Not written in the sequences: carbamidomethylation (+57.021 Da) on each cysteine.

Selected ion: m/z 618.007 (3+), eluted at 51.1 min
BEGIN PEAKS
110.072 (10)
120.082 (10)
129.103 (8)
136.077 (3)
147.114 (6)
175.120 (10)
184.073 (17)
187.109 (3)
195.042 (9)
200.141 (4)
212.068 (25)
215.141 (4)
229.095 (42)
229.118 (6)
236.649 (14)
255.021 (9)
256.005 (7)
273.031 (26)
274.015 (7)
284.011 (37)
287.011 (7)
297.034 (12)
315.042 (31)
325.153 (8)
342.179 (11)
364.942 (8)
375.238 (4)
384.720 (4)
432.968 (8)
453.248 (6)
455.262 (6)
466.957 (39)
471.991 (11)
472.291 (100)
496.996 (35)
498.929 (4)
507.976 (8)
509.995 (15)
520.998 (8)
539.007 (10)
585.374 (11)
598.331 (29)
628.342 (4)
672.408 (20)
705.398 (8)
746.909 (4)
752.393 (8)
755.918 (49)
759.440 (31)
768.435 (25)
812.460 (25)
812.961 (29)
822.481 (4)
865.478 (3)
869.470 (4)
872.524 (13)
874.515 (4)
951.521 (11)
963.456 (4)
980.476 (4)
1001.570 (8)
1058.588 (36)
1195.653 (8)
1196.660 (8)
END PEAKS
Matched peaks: 175.12 -> y1 +R, 375.24 -> y3 +SL, 472.29 -> y4 +P, 236.65 -> y4 2+, 585.37 -> y5 +L, 672.41 -> y6 +S, 759.44 -> y7 +S, 872.52 -> y8 +L, 1001.57 -> y9 +E, 1058.59 -> y10 +G, 1195.65 -> y11 +H, 598.33 -> y11 2+, 705.40 -> y13 2+ +TL, 755.92 -> y14 2+ +T, 812.46 -> y15 2+ +L, 229.10 -> b2 +NN, 342.18 -> b3 +L, 980.48 -> b9, 455.26 -> y4-NH3, 746.91 -> y14-H2O 2+, 212.07 -> b2-NH3, 325.15 -> b3-NH3, 963.46 -> b9-NH3, 215.14 -> int. LT, 453.25 -> int. TTLH, 110.07 -> imm(H), 812.96 -> y15 2+ iso1, 1196.66 -> y11 iso1
Proposed peptide: NNLTTLHGELSSLPSLR (99%)
Elemental formula: C79H134N24O27
Intensity explained: 56%
Bond coverage: 13 of 16
From protein: Protein flightless-1 homolog (FLII, Q13045)
Location: 66-82
Organism: Homo sapiens
Order taken from the database: T5-L6, S15-L16

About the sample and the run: The sample is from Homo sapiens. The method of fragmentation was HCD.